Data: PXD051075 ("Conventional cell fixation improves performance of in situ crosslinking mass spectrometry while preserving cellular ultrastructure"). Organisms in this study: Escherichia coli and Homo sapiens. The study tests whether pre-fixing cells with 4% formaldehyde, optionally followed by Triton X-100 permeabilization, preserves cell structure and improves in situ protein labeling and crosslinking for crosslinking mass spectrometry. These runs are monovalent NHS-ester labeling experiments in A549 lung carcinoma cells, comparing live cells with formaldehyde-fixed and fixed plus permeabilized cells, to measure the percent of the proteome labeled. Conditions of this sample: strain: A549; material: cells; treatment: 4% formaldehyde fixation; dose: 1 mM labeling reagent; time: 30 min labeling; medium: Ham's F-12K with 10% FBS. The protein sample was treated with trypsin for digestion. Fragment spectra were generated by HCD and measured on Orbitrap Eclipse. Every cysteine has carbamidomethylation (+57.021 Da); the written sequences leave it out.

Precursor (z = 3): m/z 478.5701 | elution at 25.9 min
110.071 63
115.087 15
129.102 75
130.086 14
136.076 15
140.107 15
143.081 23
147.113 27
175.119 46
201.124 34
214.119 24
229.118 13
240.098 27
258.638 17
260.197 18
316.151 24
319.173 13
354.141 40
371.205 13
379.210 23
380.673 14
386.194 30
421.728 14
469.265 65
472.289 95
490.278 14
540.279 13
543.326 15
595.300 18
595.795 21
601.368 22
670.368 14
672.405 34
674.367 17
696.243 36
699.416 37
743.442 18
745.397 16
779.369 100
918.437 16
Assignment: HGLAHDEMK[+56.0262]SPR - 85%
PTMs: propionylation on K9 | Formula: C60H96N20O19S | Theoretical neutral mass: 1432.6881 Da | Explained intensity: 20% | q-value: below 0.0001 | Protein's organism: Homo sapiens | Measured neutral mass: 1432.688 Da
Fragment ions: immonium H = 110.071 | y1 = 175.119 | b6²⁺ = 316.151 | b4 = 379.210 | y5 = 674.367 | b5²⁺ = 258.638 | y7 = 918.437 | y4 = 543.326 | b7²⁺ = 380.673